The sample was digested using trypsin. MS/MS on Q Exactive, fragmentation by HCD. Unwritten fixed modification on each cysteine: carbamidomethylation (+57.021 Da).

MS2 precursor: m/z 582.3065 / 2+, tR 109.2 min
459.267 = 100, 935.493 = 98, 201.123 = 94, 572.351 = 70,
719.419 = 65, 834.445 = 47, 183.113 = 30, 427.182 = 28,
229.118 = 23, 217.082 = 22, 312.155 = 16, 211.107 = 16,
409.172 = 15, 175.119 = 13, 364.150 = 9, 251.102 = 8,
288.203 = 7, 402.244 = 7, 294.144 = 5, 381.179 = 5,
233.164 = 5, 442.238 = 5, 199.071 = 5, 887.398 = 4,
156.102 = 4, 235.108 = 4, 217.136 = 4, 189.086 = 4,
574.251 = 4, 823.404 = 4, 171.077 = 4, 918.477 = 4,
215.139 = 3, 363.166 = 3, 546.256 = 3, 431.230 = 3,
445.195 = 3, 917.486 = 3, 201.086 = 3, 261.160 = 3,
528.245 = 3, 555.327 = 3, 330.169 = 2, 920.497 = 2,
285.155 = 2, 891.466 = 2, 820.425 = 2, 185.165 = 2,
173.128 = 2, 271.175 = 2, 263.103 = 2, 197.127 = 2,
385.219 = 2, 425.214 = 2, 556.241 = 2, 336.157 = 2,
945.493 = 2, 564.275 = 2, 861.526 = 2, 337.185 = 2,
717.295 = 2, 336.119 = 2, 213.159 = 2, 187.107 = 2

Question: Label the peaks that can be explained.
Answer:
- 175.119: y1 +R
- 288.203: y2 +I
- 402.244: y3 +N
- 459.267: y4 +G
- 572.351: y5 +I
- 719.419: y6 +F
- 834.445: y7 +D
- 935.493: y8 +T
- 229.118: b2 +EV
- 330.169: b3 +T
- 445.195: b4 +D
- 271.175: y2-NH3
- 385.219: y3-NH3
- 442.238: y4-NH3
- 555.327: y5-NH3
- 917.486: y8-H2O
- 211.107: b2-H2O
- 312.155: b3-H2O
- 427.182: b4-H2O
- 574.251: b5-H2O
- 201.123: a2
- 189.086: int TD-CO
- 199.071: int TD-H2O
- 217.082: int TD
- 233.164: int FI-CO
- 235.108: int DF-CO
- 261.160: int FI
- 263.103: int DF
- 285.155: int IGN
- 364.150: int TDF

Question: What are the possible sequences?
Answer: EVTDFIGNIR
Chance of being right: 0.99
Lower-ranked matches: -